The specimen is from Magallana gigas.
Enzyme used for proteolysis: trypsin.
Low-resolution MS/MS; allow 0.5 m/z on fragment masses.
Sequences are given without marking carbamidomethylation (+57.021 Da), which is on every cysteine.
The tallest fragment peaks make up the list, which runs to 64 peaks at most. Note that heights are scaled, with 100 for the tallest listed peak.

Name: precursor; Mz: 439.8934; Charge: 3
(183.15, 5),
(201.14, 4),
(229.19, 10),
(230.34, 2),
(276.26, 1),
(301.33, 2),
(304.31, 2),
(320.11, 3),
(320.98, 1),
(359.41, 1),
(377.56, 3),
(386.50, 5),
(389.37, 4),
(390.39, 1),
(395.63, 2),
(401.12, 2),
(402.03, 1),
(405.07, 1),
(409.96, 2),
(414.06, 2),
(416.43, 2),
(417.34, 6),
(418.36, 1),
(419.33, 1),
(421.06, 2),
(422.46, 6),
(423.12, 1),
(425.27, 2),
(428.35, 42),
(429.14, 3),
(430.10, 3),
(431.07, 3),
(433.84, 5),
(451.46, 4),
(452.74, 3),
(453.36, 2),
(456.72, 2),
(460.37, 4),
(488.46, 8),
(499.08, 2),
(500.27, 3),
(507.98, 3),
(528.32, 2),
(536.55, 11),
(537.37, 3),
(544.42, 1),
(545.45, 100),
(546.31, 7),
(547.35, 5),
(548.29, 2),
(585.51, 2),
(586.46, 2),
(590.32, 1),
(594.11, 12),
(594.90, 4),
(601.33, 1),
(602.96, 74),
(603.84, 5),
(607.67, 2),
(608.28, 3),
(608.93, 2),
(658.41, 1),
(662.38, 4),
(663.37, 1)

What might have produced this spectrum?
LDNANKDSAIEK [almost certain]

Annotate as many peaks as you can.
a2 (201.14) | b2 (229.19) | y3 (389.37) | y3 M+1 (390.39) | y4 (460.37) | y9(2+) (488.46) | y10-18(2+) (536.55) | y10(2+) (545.45) | b11(2+) (586.46) | y11-18(2+) (594.11) | y11(2+) (602.96) | y6 (662.38) | y6 M+1 (663.37)

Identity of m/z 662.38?
The peak at m/z 662.38 belongs to y6, i.e. the last 6 residues (DSAIEK), charge 1+.

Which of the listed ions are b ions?
b2 and b11.

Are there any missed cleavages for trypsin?
n = 1; after K6.

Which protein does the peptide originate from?
General vesicular transport factor p115 (A0A8W8IZE3), residues 741 to 752; number of other genes with the same peptide: 3.